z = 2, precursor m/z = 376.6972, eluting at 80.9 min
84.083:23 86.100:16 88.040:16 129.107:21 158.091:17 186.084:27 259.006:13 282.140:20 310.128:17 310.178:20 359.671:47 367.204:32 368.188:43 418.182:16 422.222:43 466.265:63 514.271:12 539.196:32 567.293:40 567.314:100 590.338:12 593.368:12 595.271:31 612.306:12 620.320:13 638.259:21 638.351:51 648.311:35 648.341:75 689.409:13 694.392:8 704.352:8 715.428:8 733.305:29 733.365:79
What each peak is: 310.178 is y2 +YK; 367.204 is y3 +G; 466.265 is y4 +V; 567.314 is y5 +T; 638.351 is y6 +A; 186.084 is b2 +NA; 158.091 is a2; 368.188 is parent-17^2+
Candidate sequences:
* NATVGYK (high, 99%)
PTMs: none
Chemical formula: C33H53N9O11
Monoisotopic mass: 751.3865 Da
Cleavages seen: 5 of 6
Stretches of unproven order: Y6-K7

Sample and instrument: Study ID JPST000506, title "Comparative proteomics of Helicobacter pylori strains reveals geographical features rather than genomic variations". Conditions of this sample: organism: Helicobacter pylori. Digestion: trypsin.